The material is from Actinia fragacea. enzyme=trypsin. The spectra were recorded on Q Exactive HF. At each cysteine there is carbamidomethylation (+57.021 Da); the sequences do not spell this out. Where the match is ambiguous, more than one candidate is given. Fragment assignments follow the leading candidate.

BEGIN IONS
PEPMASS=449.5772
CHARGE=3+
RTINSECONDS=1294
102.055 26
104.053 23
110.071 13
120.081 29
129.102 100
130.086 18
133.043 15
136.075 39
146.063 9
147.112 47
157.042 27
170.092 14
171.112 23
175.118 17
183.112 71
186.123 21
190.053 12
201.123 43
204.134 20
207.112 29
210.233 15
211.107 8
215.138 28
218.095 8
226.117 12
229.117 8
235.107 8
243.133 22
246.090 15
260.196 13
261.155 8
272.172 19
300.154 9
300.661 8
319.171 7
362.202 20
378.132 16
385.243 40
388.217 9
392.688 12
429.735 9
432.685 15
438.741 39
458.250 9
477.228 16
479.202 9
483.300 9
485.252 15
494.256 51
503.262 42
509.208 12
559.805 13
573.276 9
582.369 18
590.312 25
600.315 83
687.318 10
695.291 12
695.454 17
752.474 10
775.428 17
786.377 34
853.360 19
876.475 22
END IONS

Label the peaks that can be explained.
147.112 = y1+ | 261.155 = y2+ | 362.202 = y3+ | 477.228 = y4+ | 590.312 = y5+ | 775.428 = y7+ | 388.217 = y7++ | 876.475 = y8+ | 438.741 = y8++ | 503.262 = y9++ | 559.805 = y10++ | 229.117 = b2+ | 129.102 = y1-H2O+ | 130.086 = y1-NH3+ | 429.735 = y8-H2O++ | 494.256 = y9-H2O++ | 211.107 = b2-H2O+ | 102.055 = a1+ | 201.123 = a2+

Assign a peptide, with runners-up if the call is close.
EVIETGKLDTNK
Conf.: 0.99
Could also be: none

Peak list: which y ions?
y1, y2, y3, y4, y5, y7, y8, y9 and y10.

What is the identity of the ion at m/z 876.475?
m/z 876.475 is identified as y8+, representing the last 8 residues (TGKLDTNK), charge 1+.

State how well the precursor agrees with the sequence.
m/z calculated: 449.5769. Resulting error: +0.6 ppm.